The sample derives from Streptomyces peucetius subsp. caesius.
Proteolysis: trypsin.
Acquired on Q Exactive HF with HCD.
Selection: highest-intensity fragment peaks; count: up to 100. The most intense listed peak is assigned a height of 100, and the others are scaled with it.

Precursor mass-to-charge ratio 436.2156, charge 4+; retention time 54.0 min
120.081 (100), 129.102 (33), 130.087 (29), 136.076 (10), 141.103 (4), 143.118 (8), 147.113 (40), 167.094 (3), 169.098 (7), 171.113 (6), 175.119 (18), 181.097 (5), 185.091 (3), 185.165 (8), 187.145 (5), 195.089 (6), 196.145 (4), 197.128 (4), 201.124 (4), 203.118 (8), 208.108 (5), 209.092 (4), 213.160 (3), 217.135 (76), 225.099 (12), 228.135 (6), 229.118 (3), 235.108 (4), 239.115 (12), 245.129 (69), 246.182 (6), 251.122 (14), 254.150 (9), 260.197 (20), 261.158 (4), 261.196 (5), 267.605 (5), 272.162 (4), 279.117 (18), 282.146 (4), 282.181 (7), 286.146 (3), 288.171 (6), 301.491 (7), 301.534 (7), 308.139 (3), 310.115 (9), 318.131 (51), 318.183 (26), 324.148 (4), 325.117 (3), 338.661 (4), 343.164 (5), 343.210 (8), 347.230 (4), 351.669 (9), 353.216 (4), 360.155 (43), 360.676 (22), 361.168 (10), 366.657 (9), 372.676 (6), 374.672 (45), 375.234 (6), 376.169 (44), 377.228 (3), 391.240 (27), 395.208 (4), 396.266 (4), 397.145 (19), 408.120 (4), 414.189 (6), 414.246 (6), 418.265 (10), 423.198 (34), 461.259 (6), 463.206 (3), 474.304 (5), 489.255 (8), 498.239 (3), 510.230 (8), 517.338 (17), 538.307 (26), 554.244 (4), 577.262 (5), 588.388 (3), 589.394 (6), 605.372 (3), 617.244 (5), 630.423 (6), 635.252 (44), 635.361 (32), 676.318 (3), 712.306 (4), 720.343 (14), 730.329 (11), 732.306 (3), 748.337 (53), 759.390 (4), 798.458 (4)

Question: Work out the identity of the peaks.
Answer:
120.081 → F immonium
129.102 → y(1)-H2O
130.087 → y(1)-NH3
147.113 → y(1)
167.094 → internal HG-CO
195.089 → internal HG
201.124 → internal DL-CO
217.135 → internal PF-CO
225.099 → internal HS
229.118 → internal DL
239.115 → b(2)
245.129 → internal PF
251.122 → internal FM-CO
260.197 → y(2)
279.117 → internal FM
308.139 → b(3)-H2O
310.115 → internal HGD
318.131 → b(6)^2
318.183 → y(5)^2
360.155 → internal PFD
374.672 → b(7)^2
376.169 → internal PFM
391.240 → y(3)
397.145 → internal SHGD
414.189 → b(8)-H2O^2
423.198 → b(8)^2
463.206 → b(4)
489.255 → internal PFMI
538.307 → y(4)
554.244 → b(10)^2
617.244 → b(6)-H2O
635.252 → b(6)
635.361 → y(5)
720.343 → a(7)
730.329 → b(7)-H2O
748.337 → b(7)

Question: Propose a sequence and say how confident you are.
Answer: THSHGDLPFDPFMIK
Confidence in the match: secure, 99%
Probably mixed in: YAGIGDVIVATVK, 3+, precursor 435.92. Ions: b(2) 235.108, y(2) 246.182, y(3) 347.230, y(4) 418.265, y(5) 517.338, b(6) 577.262, y(6) 630.423